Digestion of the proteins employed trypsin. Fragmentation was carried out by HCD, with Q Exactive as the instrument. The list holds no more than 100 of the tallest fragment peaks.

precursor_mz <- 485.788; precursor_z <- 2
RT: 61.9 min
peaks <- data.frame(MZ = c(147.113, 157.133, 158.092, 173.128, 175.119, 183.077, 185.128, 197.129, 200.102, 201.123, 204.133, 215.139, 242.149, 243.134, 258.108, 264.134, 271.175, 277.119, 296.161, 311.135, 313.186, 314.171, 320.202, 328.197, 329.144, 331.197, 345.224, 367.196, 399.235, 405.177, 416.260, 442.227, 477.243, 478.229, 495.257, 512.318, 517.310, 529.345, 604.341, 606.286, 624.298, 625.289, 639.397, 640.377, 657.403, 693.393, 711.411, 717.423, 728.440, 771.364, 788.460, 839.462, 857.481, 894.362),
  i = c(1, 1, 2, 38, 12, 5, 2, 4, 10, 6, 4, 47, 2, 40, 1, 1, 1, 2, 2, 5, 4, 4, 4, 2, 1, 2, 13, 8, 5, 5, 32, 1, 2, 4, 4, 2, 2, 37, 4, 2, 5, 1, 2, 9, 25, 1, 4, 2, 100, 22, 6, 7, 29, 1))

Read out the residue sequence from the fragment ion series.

A neutral mass of 969.561 Da follows from the precursor at m/z 485.788 with charge 2+.

Take water plus a proton (19.018) as the start and read the y series from the C-terminus:
y1 175.119: +156.101 = R
y3 345.224: +170.105 = possibly A + V, or G + L/I
y4 416.260: +71.036 = A
y5 529.345: +113.085 = L/I
y6 657.403: +128.058 = Q
y7 728.440: +71.037 = A
y8 857.481: +129.041 = E
Intact peptide (MH+) less the final y ion: 113.09 = L/I

b series read N-terminus first; origin at a proton (1.007):
b2 243.134: +242.127 = possibly E + L/I, or K + N
b3 314.171: +71.037 = A
b4 442.227: +128.056 = Q

Result: LEAQLA{170.105}R, incomplete where a mass is shown. Each L may be isoleucine.

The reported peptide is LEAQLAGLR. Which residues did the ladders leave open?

Gap 170.105 -> GL (170.106)
Total: 969.561 Da calculated, 969.561 Da from the precursor.

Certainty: near certain, 99%
Ions assigned: [(728.440, "y7"), (215.139, "a2"), (243.134, "b2"), (529.345, "y5"), (416.260, "y4"), (857.481, "y8"), (657.403, "y6"), (345.224, "y3"), (175.119, "y1"), (200.102, "int. AQ"), (640.377, "y6-NH3"), (311.135, "int. EAQ-H2O"), (399.235, "y4-NH3"), (711.411, "y7-NH3"), (314.171, "b3"), (313.186, "int. AQL"), (158.092, "y1-NH3"), (242.149, "int. QL"), (512.318, "y5-NH3"), (185.128, "int. LA"), (328.197, "y3-NH3"), (296.161, "b3-H2O"), (271.175, "y2-NH3"), (329.144, "int. EAQ"), (442.227, "b4"), (157.133, "int. LA-CO")]